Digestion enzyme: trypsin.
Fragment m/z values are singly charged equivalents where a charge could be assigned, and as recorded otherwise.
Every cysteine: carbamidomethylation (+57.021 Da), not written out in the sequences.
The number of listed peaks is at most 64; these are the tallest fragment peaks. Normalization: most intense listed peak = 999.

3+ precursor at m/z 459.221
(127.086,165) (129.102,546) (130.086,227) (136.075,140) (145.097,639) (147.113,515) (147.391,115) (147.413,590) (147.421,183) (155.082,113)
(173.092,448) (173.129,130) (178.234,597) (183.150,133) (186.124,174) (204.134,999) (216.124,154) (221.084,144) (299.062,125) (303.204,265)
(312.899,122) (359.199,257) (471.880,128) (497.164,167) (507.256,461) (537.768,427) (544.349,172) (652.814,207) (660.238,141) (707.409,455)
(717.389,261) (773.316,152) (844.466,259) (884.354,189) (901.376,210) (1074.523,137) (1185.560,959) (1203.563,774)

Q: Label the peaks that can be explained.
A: 147.113 [y(1)] | 204.134 [y(2)] | 303.204 [y(3)] | 544.349 [y(5)] | 707.409 [y(6)] | 844.466 [y(7)] | 1074.523 [y(9)] | 537.768 [y(9)(2+)] | 1203.563 [y(10)] | 652.814 [y(11)(2+)] | 173.092 [b(2)] | 129.102 [y(1)-H2O] | 130.086 [y(1)-NH3] | 186.124 [y(2)-H2O] | 1185.560 [y(10)-H2O] | 155.082 [b(2)-H2O] | 145.097 [a(2)] | 497.164 [internal EDDH] | 136.075 [immonium Y]

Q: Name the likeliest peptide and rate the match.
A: {"ATEDDHYLQVGK": "high, 99%"}

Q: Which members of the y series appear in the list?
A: y1, y2, y3, y5, y6, y7, y9, y10 and y11.

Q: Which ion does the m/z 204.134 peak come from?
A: The peak at m/z 204.134 is assigned to y(2), which represents the last 2 residues (GK), charge 1+.

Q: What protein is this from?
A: alpha-1,2-Mannosidase (LOC118277199, A0A9R0DGD9, Spodoptera frugiperda), residues 397 to 408 (not unique: other genes encoding it, 2).